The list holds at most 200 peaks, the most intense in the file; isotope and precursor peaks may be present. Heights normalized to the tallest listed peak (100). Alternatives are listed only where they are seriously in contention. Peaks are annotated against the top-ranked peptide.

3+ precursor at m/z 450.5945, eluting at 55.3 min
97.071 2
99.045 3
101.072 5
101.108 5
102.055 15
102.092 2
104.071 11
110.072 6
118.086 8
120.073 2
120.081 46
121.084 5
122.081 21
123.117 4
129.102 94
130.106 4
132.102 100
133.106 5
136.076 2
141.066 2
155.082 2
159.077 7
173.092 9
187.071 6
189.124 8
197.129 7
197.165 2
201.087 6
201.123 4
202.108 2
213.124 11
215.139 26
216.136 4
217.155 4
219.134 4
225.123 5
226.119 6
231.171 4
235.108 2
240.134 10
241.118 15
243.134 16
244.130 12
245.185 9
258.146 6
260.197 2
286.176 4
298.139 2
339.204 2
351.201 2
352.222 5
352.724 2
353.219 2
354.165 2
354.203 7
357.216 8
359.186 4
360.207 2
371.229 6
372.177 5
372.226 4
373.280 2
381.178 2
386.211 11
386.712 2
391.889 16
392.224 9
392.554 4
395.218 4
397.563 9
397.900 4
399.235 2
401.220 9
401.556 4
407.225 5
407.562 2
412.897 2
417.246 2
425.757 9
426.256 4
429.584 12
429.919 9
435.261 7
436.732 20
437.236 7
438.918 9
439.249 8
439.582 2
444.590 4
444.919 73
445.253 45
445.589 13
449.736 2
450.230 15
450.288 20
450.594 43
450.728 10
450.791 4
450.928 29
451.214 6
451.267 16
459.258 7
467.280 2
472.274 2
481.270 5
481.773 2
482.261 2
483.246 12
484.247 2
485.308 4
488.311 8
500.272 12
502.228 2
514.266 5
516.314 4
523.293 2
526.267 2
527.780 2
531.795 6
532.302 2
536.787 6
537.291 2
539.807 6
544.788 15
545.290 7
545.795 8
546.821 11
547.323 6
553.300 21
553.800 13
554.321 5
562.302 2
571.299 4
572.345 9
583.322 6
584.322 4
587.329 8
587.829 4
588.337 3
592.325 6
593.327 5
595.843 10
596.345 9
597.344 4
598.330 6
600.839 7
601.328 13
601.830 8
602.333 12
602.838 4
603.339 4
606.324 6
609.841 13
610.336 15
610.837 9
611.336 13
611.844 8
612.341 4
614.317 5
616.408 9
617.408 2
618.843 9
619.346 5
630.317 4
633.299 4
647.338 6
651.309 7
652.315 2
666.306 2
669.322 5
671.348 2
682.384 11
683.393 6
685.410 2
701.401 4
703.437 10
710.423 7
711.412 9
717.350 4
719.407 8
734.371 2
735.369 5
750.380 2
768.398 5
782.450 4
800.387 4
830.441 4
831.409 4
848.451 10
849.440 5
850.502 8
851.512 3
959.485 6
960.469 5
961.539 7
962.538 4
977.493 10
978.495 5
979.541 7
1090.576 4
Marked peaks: {"101.108": "a1", "102.055": "imm E", "120.081": "imm F", "121.084": "imm F iso1", "132.102": "y1", "133.106": "y1 iso1", "215.139": "int. EL-CO", "216.136": "int. SK", "225.123": "int. EL-H2O", "235.108": "int. FS", "240.134": "b2-H2O", "241.118": "b2-NH3", "243.134": "int. EL", "244.130": "int. KD", "245.185": "y2", "258.146": "b2", "352.222": "y6++", "352.724": "y6++ iso1", "353.219": "b3-H2O", "354.165": "int. ELE-H2O", "354.203": "b3-NH3", "357.216": "int. DKI", "371.229": "b3", "372.177": "int. ELE", "372.226": "int. KDK", "373.280": "y3", "417.246": "y7-NH3++", "425.757": "y7++", "426.256": "y7++ iso1", "444.590": "p-H2O+++", "444.919": "p-NH3+++", "445.253": "p-NH3+++ iso1", "445.589": "p-NH3+++ iso2", "450.594": "p+++", "450.928": "p+++ iso1", "459.258": "int. SKDK", "472.274": "a4", "481.270": "y8-H2O++", "481.773": "y8-H2O++ iso1", "482.261": "b4-H2O", "483.246": "b4-NH3", "484.247": "b4-NH3 iso1", "485.308": "int. KDKI", "488.311": "y4", "500.272": "b4", "544.788": "b9-NH3++", "545.290": "b9-NH3++ iso1", "545.795": "b9-NH3++ iso2", "546.821": "y9++", "547.323": "y9++ iso1", "553.300": "b9++", "553.800": "b9++ iso1", "600.839": "b10-H2O++", "601.328": "b10-NH3++", "601.830": "b10-NH3++ iso1", "602.333": "b10-NH3++ iso2", "602.838": "b10-NH3++ iso3", "609.841": "b10++", "616.408": "y5", "617.408": "y5 iso1", "619.346": "a5", "630.317": "b5-NH3", "647.338": "b5", "703.437": "y6", "717.350": "b6-NH3", "734.371": "b6", "850.502": "y7", "851.512": "y7 iso1", "959.485": "b8-H2O", "960.469": "b8-NH3", "961.539": "y8-H2O", "962.538": "y8-H2O iso1", "977.493": "b8", "978.495": "b8 iso1", "979.541": "y8"}
Candidate: KELEFSKDKIL (confidence 99%)
Mods: none
Elemental formula: C62H104N14O19
Theoretical neutral mass: 1348.7602 Da
Precursor mass error: +1.1 ppm
Share of listed intensity explained: 51%
Bonds covered: 9 of 10
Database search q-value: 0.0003
Protein's organism: Homo sapiens
Residues the ladder does not order: K1-E2

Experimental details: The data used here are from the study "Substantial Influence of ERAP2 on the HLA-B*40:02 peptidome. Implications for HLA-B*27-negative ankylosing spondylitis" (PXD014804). Species of origin: Homo sapiens. Recorded for this sample: strain: HMy2.C1R transfected with HLA-B*40:02; material: B lymphoblastoid cells; extract: HLA class I-bound peptides (W6/32 immunoaffinity, acid elution). Was there a digestion step? No, the peptides were measured without protease treatment. Instrument: Q Exactive; fragmentation: HCD.